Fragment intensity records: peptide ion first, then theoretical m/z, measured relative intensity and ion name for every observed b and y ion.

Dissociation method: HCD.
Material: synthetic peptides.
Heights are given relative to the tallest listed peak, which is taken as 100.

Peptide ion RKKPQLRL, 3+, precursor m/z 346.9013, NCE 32
mz: 529.346, intensity: 100, assignment: y4
mz: 626.398, intensity: 88, assignment: y5
mz: 401.287, intensity: 82, assignment: y3
mz: 413.298, intensity: 73, assignment: b3
mz: 288.203, intensity: 58, assignment: y2
mz: 285.203, intensity: 35, assignment: b2
mz: 313.703, intensity: 31, assignment: y5²⁺
mz: 207.153, intensity: 29, assignment: b3²⁺
mz: 255.679, intensity: 6, assignment: b4²⁺
mz: 376.250, intensity: 6, assignment: b6²⁺
mz: 132.102, intensity: 5, assignment: y1
mz: 754.493, intensity: 5, assignment: y6

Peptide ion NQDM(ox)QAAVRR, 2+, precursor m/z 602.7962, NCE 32
mz: 424.232, intensity: 100, assignment: y7²⁺
mz: 175.119, intensity: 53, assignment: y1
mz: 243.109, intensity: 27, assignment: b2
mz: 358.136, intensity: 13, assignment: b3
mz: 481.745, intensity: 7, assignment: y8²⁺
mz: 545.775, intensity: 7, assignment: y9²⁺
mz: 572.363, intensity: 7, assignment: y5
mz: 1030.474, intensity: 7, assignment: b9

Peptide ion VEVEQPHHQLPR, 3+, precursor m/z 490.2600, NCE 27
mz: 620.831, intensity: 100, assignment: y10²⁺
mz: 685.352, intensity: 38, assignment: y11²⁺
mz: 229.118, intensity: 32, assignment: b2
mz: 571.297, intensity: 19, assignment: y9²⁺
mz: 442.746, intensity: 17, assignment: y7²⁺
mz: 884.485, intensity: 7, assignment: y7
mz: 506.775, intensity: 5, assignment: y8²⁺
mz: 650.373, intensity: 5, assignment: y5
mz: 272.172, intensity: 3, assignment: y2
mz: 394.220, intensity: 3, assignment: y6²⁺
mz: 513.314, intensity: 3, assignment: y4
mz: 328.187, intensity: 2, assignment: b3
mz: 385.256, intensity: 2, assignment: y3
mz: 325.690, intensity: 1, assignment: y5²⁺
mz: 787.432, intensity: 1, assignment: y6

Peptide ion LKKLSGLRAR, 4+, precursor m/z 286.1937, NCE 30
mz: 386.743, intensity: 100, assignment: y7²⁺
mz: 450.791, intensity: 99, assignment: y8²⁺
mz: 330.201, intensity: 72, assignment: y6²⁺
mz: 175.119, intensity: 23, assignment: y1
mz: 286.685, intensity: 21, assignment: y5²⁺
mz: 659.395, intensity: 12, assignment: y6
mz: 246.156, intensity: 10, assignment: y2
mz: 343.561, intensity: 6, assignment: y9³⁺
mz: 242.186, intensity: 5, assignment: b2
mz: 772.479, intensity: 4, assignment: y7
mz: 258.174, intensity: 3, assignment: y4²⁺
mz: 370.281, intensity: 2, assignment: b3
mz: 572.363, intensity: 2, assignment: y5
mz: 300.863, intensity: 1, assignment: y8³⁺

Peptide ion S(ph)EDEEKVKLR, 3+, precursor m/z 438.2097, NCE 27
mz: 508.790, intensity: 100, assignment: y8²⁺
mz: 573.312, intensity: 23, assignment: y9²⁺
mz: 451.277, intensity: 22, assignment: y7²⁺
mz: 416.298, intensity: 13, assignment: y3
mz: 288.203, intensity: 10, assignment: y2
mz: 386.756, intensity: 10, assignment: y6²⁺
mz: 515.366, intensity: 8, assignment: y4
mz: 322.234, intensity: 6, assignment: y5²⁺
mz: 175.119, intensity: 4, assignment: y1
mz: 258.187, intensity: 3, assignment: y4²⁺
mz: 643.461, intensity: 3, assignment: y5
mz: 208.653, intensity: 2, assignment: y3²⁺
mz: 772.504, intensity: 1, assignment: y6

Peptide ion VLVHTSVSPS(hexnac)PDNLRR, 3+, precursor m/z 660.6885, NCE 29
mz: 766.389, intensity: 100, assignment: y12²⁺
mz: 834.919, intensity: 54, assignment: y13²⁺
mz: 213.160, intensity: 46, assignment: b2
mz: 715.865, intensity: 41, assignment: y11²⁺
mz: 279.677, intensity: 30, assignment: y4²⁺
mz: 884.453, intensity: 30, assignment: y14²⁺
mz: 449.287, intensity: 21, assignment: b4
mz: 175.119, intensity: 12, assignment: y1
mz: 550.335, intensity: 11, assignment: b5
mz: 558.347, intensity: 11, assignment: y4
mz: 622.815, intensity: 10, assignment: y9²⁺
mz: 672.349, intensity: 9, assignment: y10²⁺
mz: 312.228, intensity: 7, assignment: b3
mz: 579.299, intensity: 6, assignment: y8²⁺
mz: 385.717, intensity: 1, assignment: y6²⁺

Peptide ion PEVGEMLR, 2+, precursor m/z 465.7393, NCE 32
mz: 704.376, intensity: 100, assignment: y6
mz: 833.419, intensity: 67, assignment: y7
mz: 227.103, intensity: 64, assignment: b2
mz: 605.308, intensity: 56, assignment: y5
mz: 175.119, intensity: 24, assignment: y1
mz: 419.243, intensity: 11, assignment: y3
mz: 326.171, intensity: 8, assignment: b3
mz: 548.286, intensity: 6, assignment: y4
mz: 288.203, intensity: 5, assignment: y2

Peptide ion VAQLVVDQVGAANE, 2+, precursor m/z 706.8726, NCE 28
mz: 262.103, intensity: 100, assignment: y2
mz: 511.324, intensity: 98, assignment: b5
mz: 412.255, intensity: 91, assignment: b4
mz: 299.171, intensity: 85, assignment: b3
mz: 610.392, intensity: 42, assignment: b6
mz: 853.478, intensity: 42, assignment: b8
mz: 461.199, intensity: 35, assignment: y5
mz: 952.546, intensity: 32, assignment: b9
mz: 333.140, intensity: 28, assignment: y3
mz: 560.267, intensity: 26, assignment: y6
mz: 148.060, intensity: 21, assignment: y1
mz: 1009.568, intensity: 19, assignment: b10
mz: 1080.605, intensity: 15, assignment: b11
mz: 902.421, intensity: 13, assignment: y9
mz: 171.113, intensity: 12, assignment: b2
mz: 725.419, intensity: 12, assignment: b7
mz: 688.326, intensity: 11, assignment: y7
mz: 803.353, intensity: 10, assignment: y8
mz: 1151.642, intensity: 10, assignment: b12
mz: 404.178, intensity: 9, assignment: y4
mz: 1001.490, intensity: 4, assignment: y10
mz: 1114.574, intensity: 2, assignment: y11

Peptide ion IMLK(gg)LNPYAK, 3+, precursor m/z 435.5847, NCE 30
mz: 478.266, intensity: 100, assignment: y4
mz: 147.113, intensity: 76, assignment: y1
mz: 705.393, intensity: 58, assignment: y6
mz: 218.150, intensity: 52, assignment: y2
mz: 245.132, intensity: 43, assignment: b2
mz: 239.637, intensity: 32, assignment: y4²⁺
mz: 381.213, intensity: 30, assignment: y3
mz: 592.309, intensity: 24, assignment: y5
mz: 947.531, intensity: 23, assignment: y7
mz: 530.811, intensity: 21, assignment: y8²⁺
mz: 474.269, intensity: 13, assignment: y7²⁺

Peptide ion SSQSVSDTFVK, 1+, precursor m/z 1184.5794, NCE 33
mz: 494.297, intensity: 100, assignment: y4
mz: 696.356, intensity: 97, assignment: y6
mz: 390.162, intensity: 46, assignment: b4
mz: 393.250, intensity: 36, assignment: y3
mz: 609.324, intensity: 36, assignment: y5
mz: 882.457, intensity: 32, assignment: y8
mz: 246.181, intensity: 31, assignment: y2
mz: 792.337, intensity: 29, assignment: b8
mz: 795.425, intensity: 26, assignment: y7
mz: 489.230, intensity: 21, assignment: b5
mz: 939.405, intensity: 21, assignment: b9
mz: 303.130, intensity: 16, assignment: b3
mz: 147.113, intensity: 10, assignment: y1
mz: 576.262, intensity: 10, assignment: b6
mz: 691.289, intensity: 8, assignment: b7
mz: 1010.515, intensity: 7, assignment: y9
mz: 1038.474, intensity: 7, assignment: b10
mz: 1097.547, intensity: 6, assignment: y10
mz: 175.071, intensity: 4, assignment: b2